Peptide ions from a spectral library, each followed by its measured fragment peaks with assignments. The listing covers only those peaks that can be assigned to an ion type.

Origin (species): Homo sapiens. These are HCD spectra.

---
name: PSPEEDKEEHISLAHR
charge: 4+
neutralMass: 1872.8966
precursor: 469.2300
peaks:
  110.072: 18  # immonium H
  157.098: 40  # a_2
  158.093: 3  # y_1-NH3
  167.083: 7  # b_2-H2O
  173.130: 5  # int IS-CO
  175.120: 34  # y_1
  185.093: 23  # b_2
  195.114: 4  # y_5+++
  199.109: 20  # int PE-CO
  201.125: 3  # int IS
  227.104: 22  # int PE
  249.100: 4  # int EH-H2O
  267.110: 4  # int EH
  312.180: 9  # y_2
  356.147: 10  # int PEE
  378.144: 5  # int EEH-H2O
  383.217: 25  # y_3
  396.156: 3  # int EEH
  409.223: 4  # int SLAH
  417.242: 3  # y_7++
  471.176: 9  # int PEED
  496.303: 26  # y_4
  524.247: 6  # int KEEH
  563.946: 4  # y_14+++
  565.325: 7  # y_5-H2O
  566.313: 6  # y_5-NH3
  583.335: 100  # y_5
  610.337: 3  # y_10++
  696.420: 27  # y_6
  723.372: 3  # y_12-H2O++
  833.479: 8  # y_7
  962.521: 5  # y_8
Match probability: 90%

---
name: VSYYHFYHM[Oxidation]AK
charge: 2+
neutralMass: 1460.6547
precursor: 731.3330
peaks:
  110.071: 22  # immonium H
  129.102: 14  # y_1-H2O
  136.075: 100  # immonium Y
  147.113: 8  # y_1
  159.112: 11  # a_2
  187.108: 13  # b_2
  218.149: 21  # y_2
  301.186: 19  # y_3-CH4SO
  332.159: 54  # b_3-H2O
  350.170: 13  # b_3
  365.183: 44  # y_3
  438.245: 16  # y_4-CH4SO
  443.220: 17  # y_7-CH4SO++
  448.195: 8  # int YHF
  464.193: 12  # int YYH
  475.216: 19  # y_7++
  475.722: 21  # y_7++ iso1
  502.245: 37  # y_4
  549.247: 13  # b_8++
  556.752: 13  # y_8++
  557.252: 17  # y_8++ iso1
  622.299: 20  # a_5
  622.761: 12  # b_9++
  623.264: 15  # b_9++ iso1
  650.296: 48  # b_5
  665.308: 15  # y_5
  681.804: 36  # y_10++
  699.336: 75  # p-CH4SO++
  722.830: 11  # p-NH3++
  797.363: 14  # b_6
  812.371: 50  # y_6
  949.426: 43  # y_7
Match probability: 99%

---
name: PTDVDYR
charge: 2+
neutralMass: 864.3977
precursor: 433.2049
peaks:
  136.075: 2  # immonium Y
  158.092: 2  # y_1-NH3
  171.112: 23  # a_2
  175.118: 7  # y_1
  181.097: 2  # b_2-H2O
  199.107: 14  # b_2
  215.102: 1  # int DV
  217.081: 2  # int TD
  296.123: 5  # b_3-H2O
  314.134: 10  # b_3
  321.154: 4  # y_2-NH3
  330.129: 1  # int DVD
  338.181: 100  # y_2
  385.209: 3  # a_4
  413.206: 3  # b_4
  431.176: 3  # int TDVD
  436.181: 1  # y_3-NH3
  453.207: 8  # y_3
  510.220: 1  # b_5-H2O
  528.229: 12  # b_5
  552.276: 19  # y_4
  650.276: 1  # y_5-NH3
  667.303: 46  # y_5
  750.340: 4  # y_6-H2O
  768.349: 72  # y_6
Match probability: 99%

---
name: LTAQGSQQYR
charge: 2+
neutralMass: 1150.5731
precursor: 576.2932
peaks:
  101.071: 15  # immonium Q
  136.076: 9  # immonium Y
  145.097: 15  # int TA-CO
  158.092: 5  # y_1-NH3
  173.092: 8  # int TA
  175.119: 32  # y_1
  187.144: 34  # a_2
  197.128: 46  # b_2-H2O
  200.103: 12  # int AQ
  215.139: 22  # b_2
  268.166: 12  # b_3-H2O
  338.182: 12  # y_2
  449.215: 5  # y_3-NH3
  466.241: 9  # y_3
  594.300: 8  # y_4
  681.332: 17  # y_5
  738.353: 100  # y_6
  849.386: 23  # y_7-NH3
  866.413: 38  # y_7
  920.421: 6  # y_8-NH3
  937.450: 60  # y_8
  1038.498: 18  # y_9
Match probability: 99%

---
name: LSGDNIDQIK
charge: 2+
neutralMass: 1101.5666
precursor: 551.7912
peaks:
  129.103: 13  # y_1-H2O
  130.086: 19  # y_1-NH3
  145.061: 10  # int SG
  147.113: 26  # y_1
  173.128: 85  # a_2
  183.113: 17  # b_2-H2O
  200.139: 7  # int NI-CO
  201.123: 47  # b_2
  228.135: 5  # int NI
  240.134: 11  # b_3-H2O
  242.186: 5  # y_2-H2O
  244.093: 22  # int DQ
  260.087: 8  # int SGD
  260.197: 20  # y_2
  287.098: 6  # int GDN
  343.161: 5  # int DNI
  355.161: 6  # b_4-H2O
  357.177: 14  # int IDQ
  370.245: 21  # y_3-H2O
  371.228: 29  # y_3-NH3
  373.173: 6  # b_4
  374.130: 7  # int SGDN
  388.255: 23  # y_3
  400.182: 8  # int GDNI
  469.207: 6  # b_5-H2O
  470.189: 18  # b_5-NH3
  471.217: 6  # int NIDQ
  486.254: 7  # y_4-NH3
  487.212: 9  # b_5
  503.283: 85  # y_4
  616.368: 33  # y_5
  713.384: 8  # y_6-NH3
  730.409: 55  # y_6
  843.386: 7  # b_8
  845.439: 16  # y_7
  902.458: 98  # y_8
  971.473: 10  # y_9-H2O
  989.490: 100  # y_9
Match probability: 99%